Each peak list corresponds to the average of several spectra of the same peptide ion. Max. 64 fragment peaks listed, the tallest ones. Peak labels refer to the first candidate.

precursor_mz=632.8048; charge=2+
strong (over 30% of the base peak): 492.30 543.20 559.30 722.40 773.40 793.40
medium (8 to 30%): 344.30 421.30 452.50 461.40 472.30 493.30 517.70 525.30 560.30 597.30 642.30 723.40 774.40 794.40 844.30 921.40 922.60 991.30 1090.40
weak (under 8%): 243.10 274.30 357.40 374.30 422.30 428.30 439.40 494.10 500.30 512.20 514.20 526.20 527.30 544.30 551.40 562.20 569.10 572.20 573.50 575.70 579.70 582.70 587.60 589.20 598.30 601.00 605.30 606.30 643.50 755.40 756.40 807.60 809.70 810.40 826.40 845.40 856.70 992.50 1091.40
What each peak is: y2 +VR (274.30), y3 +M(+15.99) (421.30), y4 +A (492.30), y6 +VM (722.40), y7 +A (793.40), y8 +Q (921.40), y8^2+ (461.40), y9^2+ +L (517.70), b3 +DDL (344.30), b4 +Q (472.30), b5 +A (543.20), b6 +V (642.30), b7 +M (773.40), b8 +A (844.30), b9 +M(+15.99) (991.30), b10 +V (1090.40), y5-H2O (605.30), b5-H2O (525.30), b7-H2O (755.40), b8-H2O (826.40), y3 iso1 (422.30), y4 iso1 (493.30), b5 iso1 (544.30), y6 iso1 (723.40), b7 iso1 (774.40), y7 iso1 (794.40), b8 iso1 (845.40), y8 iso1 (922.60), b10 iso1 (1091.40)
Peptide: DDLQAVMAM(+15.99)VR
Match probability: 99%
PTMs: oxidation on M9
Theoretical neutral mass: 1263.5951 Da
Source protein: Nucleotide-binding protein YajQ (yajQ, P0A8E7)
Residues whose order the peaks leave open: none

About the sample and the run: The biological source of the sample is Escherichia coli. Fragmentation used: CID. Fragments were measured at unit resolution, so match them within 0.5 m/z.